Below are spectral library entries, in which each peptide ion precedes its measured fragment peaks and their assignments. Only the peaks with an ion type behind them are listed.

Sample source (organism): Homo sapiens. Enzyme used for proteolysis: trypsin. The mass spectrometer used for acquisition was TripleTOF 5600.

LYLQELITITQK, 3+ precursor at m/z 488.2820
86.095	531	imm(L/I)
136.074	106	imm(Y)
230.112	106	int TQ
249.163	91	a2
257.160	123	y2-18
258.140	208	y2-17
275.169	154	y2
277.157	196	b2
371.195	150	int LQE
376.213	409	y3
471.290	80	y4-18
518.291	89	b4
534.254	188	int YLQE
590.349	999	y5
619.345	164	a5
630.312	89	b5-17
647.339	497	b5
703.428	424	y6
732.429	202	a6
743.396	123	b6-17
760.425	722	b6
816.521	139	y7
Estimated probability: 99%

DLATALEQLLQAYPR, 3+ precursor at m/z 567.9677
84.046	33	imm(E-18)
86.097	108	imm(L/I)
201.123	526	a2
229.119	303	b2
243.134	33	int LE
255.146	111	y2-17
258.108	52	int EQ
272.170	257	y2
300.151	157	b3
371.189	73	int LEQ
374.211	32	y6^2
383.188	92	b4-18
401.196	49	b4
418.201	40	y3-17
435.232	340	y3
454.223	112	b5-18
472.238	46	b5
506.275	389	y4
585.322	122	b6
617.301	116	y5-17
634.322	999	y5
696.355	68	b7-18
714.370	71	b7
747.406	310	y6
824.404	79	b8-18
860.486	201	y7
937.494	102	b9-18
955.527	49	b9
971.521	40	y8-17
988.565	85	y8
1117.598	91	y9
Estimated probability: 99%

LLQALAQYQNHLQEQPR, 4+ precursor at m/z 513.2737
86.097	494	imm(L/I)
101.072	171	imm(Q)
110.073	171	imm(H)
136.077	405	imm(Y)
272.174	200	y2
341.175	179	y8^3
355.230	374	b3
426.279	491	b4
454.238	236	y7^2
511.263	257	y8^2
529.270	257	y4
539.353	680	b5
566.294	172	y9-18^2
566.774	286	y9-17^2
639.316	179	y5-18
656.823	541	y10^2
657.320	999	y5
720.856	293	y11^2
770.423	522	y6
881.440	144	b15-17^2
907.466	371	y7
1132.555	158	y9-17
Estimated probability: 99%